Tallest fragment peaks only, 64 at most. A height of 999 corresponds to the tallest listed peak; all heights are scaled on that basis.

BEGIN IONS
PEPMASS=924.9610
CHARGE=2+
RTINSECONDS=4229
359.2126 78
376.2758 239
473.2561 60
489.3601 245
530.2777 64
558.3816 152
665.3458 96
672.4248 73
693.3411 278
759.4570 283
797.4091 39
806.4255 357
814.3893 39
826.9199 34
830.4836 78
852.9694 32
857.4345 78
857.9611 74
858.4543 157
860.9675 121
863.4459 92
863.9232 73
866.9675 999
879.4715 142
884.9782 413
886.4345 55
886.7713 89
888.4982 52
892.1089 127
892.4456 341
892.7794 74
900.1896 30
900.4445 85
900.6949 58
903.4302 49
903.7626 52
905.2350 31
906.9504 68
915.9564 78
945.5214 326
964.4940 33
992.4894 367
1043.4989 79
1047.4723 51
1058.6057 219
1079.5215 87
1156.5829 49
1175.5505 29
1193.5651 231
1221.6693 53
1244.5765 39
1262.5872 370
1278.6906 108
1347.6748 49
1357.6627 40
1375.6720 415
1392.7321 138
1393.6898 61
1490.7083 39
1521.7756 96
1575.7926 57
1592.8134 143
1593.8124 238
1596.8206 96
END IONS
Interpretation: [+229.1629]-ENGYLGESNS[+79.9663]IK[+229.1629], 99%
Error: +0.1 ppm
Intensity explained: 54%
Cleavages seen: 11 of 11
Protein: Protein PFC0760c (PFC0760c, O77384)
Fragment assignments: 359.2126 [b1+]; 376.2758 [y1+]; 473.2561 [b2+]; 489.3601 [y2+]; 530.2777 [b3+]; 558.3816 [y3-H3PO4+]; 665.3458 [a4+]; 672.4248 [y4-H3PO4+]; 693.3411 [b4+]; 759.4570 [y5-H3PO4+]; 806.4255 [b5+]; 857.4345 [y5+]; 863.4459 [b6+]; 888.4982 [y6-H3PO4+]; 915.9564 [precursor-H2O++]; 945.5214 [y7-H3PO4+]; 964.4940 [a7+]; 992.4894 [b7+]; 1043.4989 [y7+]; 1058.6057 [y8-H3PO4+]; 1079.5215 [b8+]; 1156.5829 [y8+]; 1175.5505 [b9-H2O+]; 1193.5651 [b9+]; 1221.6693 [y9-H3PO4+]; 1262.5872 [b10-H3PO4+]; 1278.6906 [y10-H3PO4+]; 1375.6720 [b11-H3PO4+]; 1392.7321 [y11-H3PO4+]; 1490.7083 [y11+]

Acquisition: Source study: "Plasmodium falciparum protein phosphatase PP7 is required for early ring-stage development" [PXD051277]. Sample from Plasmodium falciparum 3D7. The sample: strain: 3D7 DiCre PP7-HA:loxP; material: schizonts (saponin-lysed parasite pellet); medium: RPMI 1640 with Albumax II in human erythrocytes; extract: SMOAC phosphopeptide enrichment, basic reversed-phase fractionation; tmt channels: vehicle (DMSO) vs rapamycin-induced PP7 disruption, 5 each; fraction: fraction 4. Cleavage enzyme: trypsin. Fragmentation: CID; instrument: Orbitrap Eclipse.